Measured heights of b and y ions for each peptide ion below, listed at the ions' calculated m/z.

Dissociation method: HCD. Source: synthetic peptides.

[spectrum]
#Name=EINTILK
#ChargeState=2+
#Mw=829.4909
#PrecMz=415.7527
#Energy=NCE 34
147.113;87 [y1], 243.134;5 [b2],
260.197;100 [y2], 357.177;2 [b3],
373.281;23 [y3], 474.329;25 [y4],
588.372;45 [y5], 701.456;3 [y6]

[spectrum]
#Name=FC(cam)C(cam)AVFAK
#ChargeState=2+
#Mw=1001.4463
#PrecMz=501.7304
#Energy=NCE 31
147.113;52 [y1], 218.150;37 [y2],
232.647;1 [y4^2], 308.106;36 [b2],
348.181;4 [y6^2], 365.218;56 [y3],
428.196;29 [y7^2], 464.287;19 [y4],
468.137;4 [b3], 535.324;25 [y5],
539.174;3 [b4], 638.242;6 [b5],
695.354;100 [y6], 785.311;1 [b6],
855.385;45 [y7]

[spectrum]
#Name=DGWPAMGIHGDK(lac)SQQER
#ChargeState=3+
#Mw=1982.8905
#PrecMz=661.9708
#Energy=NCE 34
173.056;2 [b2], 175.119;16 [y1],
304.162;2 [y2], 359.135;10 [b3],
432.220;4 [y3], 456.188;1 [b4],
510.241;3 [y8^2], 560.279;5 [y4],
578.771;48 [y9^2], 635.313;2 [y10^2],
647.311;13 [y5], 663.823;13 [y11^2],
729.344;34 [y12^2], 764.862;31 [y13^2],
813.389;100 [y14^2], 847.427;23 [y6],
962.454;11 [y7], 1019.475;70 [y8],
1156.534;59 [y9], 1269.618;5 [y10],
1326.640;11 [y11], 1457.680;4 [y12],
1528.717;2 [y13]

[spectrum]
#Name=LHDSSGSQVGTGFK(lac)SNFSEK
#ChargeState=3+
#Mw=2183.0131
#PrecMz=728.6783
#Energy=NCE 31
147.113;32 [y1], 182.097;1 [y3^2],
251.150;41 [b2], 276.155;11 [y2],
299.135;4 [b6^2], 342.651;9 [b7^2],
363.187;25 [y3], 366.177;15 [b3],
406.680;9 [b8^2], 453.209;7 [b4],
456.227;24 [y7^2], 484.725;1 [b10^2],
510.256;15 [y4], 529.761;5 [y8^2],
535.249;3 [b11^2], 540.241;5 [b5],
558.272;2 [y9^2], 563.760;1 [b12^2],
597.263;22 [b6], 608.796;2 [y10^2],
624.299;20 [y5], 637.294;3 [b13^2],
637.307;3 [y11^2], 684.295;24 [b7],
686.841;1 [y12^2], 711.331;100 [y6],
737.352;1 [b14^2], 812.353;74 [b8],
866.413;1 [y16^2], 911.447;84 [y7],
967.442;1 [y18^2], 968.443;9 [b10],
1019.461;1 [b19^2], 1058.515;17 [y8],
1069.491;1 [b11], 1115.537;40 [y9],
1126.512;7 [b12], 1216.584;12 [y10],
1273.581;37 [b13], 1273.606;37 [y11],
1372.674;3 [y12], 1473.697;1 [b14]

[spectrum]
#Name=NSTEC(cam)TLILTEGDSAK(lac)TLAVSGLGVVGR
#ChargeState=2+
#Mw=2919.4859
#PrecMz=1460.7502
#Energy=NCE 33
175.119;44 [y1], 232.140;33 [y2],
331.209;33 [y3], 432.173;17 [b4],
487.299;47 [y5], 657.404;27 [y7],
744.436;100 [y8], 843.505;88 [y9],
914.542;69 [y10], 1128.674;60 [y12],
1328.790;40 [y13], 1399.827;26 [y14],
1486.859;48 [y15], 1658.907;70 [y17],
1787.950;27 [y18], 1888.997;84 [y19]

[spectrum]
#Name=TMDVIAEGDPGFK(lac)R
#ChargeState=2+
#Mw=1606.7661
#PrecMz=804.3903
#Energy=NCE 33
175.119;14 [y1], 233.095;11 [b2],
348.122;49 [b3], 375.235;3 [y2],
447.191;14 [b4], 560.275;3 [b5],
676.378;100 [y5], 848.426;13 [y7],
977.469;15 [y8], 1048.506;35 [y9],
1161.590;18 [y10], 1375.685;3 [y12]